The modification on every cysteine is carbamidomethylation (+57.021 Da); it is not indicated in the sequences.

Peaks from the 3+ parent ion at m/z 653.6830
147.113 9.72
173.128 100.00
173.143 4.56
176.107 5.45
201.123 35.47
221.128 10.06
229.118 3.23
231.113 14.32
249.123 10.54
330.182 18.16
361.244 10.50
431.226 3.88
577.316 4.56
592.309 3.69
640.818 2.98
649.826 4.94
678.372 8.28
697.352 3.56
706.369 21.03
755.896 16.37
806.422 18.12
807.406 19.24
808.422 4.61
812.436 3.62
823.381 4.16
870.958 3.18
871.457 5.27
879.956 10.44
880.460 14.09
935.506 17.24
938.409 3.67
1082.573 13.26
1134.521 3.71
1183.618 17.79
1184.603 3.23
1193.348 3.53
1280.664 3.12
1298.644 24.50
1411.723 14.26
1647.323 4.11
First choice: SLFTVLDTFKETTDTIK
Probability: 0.99
Alternative assignments: none found
Mods: none | Monoisotopic mass: 1958.0248 Da | Precursor mass error: +1.2 ppm | Bonds covered: 13 of 16 | Species: Mytilus edulis | Measured neutral mass: 1958.027 Da
Assigned peaks: y1 at 147.113; y3 at 361.244; y5 at 577.316; y6 at 678.372; y7 at 807.406; y8 at 935.506; y9 at 1082.573; y10 at 1183.618; y10^2 at 592.309; y11 at 1298.644; y11^2 at 649.826; y12 at 1411.723; y12^2 at 706.369; y13^2 at 755.896; y14^2 at 806.422; y15^2 at 879.956; b2 at 201.123; y11-18^2 at 640.818; y12-18^2 at 697.352; y15-18^2 at 870.958; y15-17^2 at 871.457; b3-18 at 330.182; b4-18 at 431.226; a2 at 173.128; int FT-28 at 221.128; int LD at 229.118; int FT-18 at 231.113; int FT at 249.123; y15^2 isotope at 880.460

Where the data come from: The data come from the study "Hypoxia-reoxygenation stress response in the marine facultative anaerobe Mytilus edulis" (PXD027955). The sample derives from Mytilus edulis. Experimental condition: material: digestive gland mitochondria; extract: phosphoprotein enrichment; treatment: hypoxia-reoxygenation (10 min anoxia, 15 min reoxygenation). Protease for the digest: trypsin. Instrument of acquisition: Q Exactive.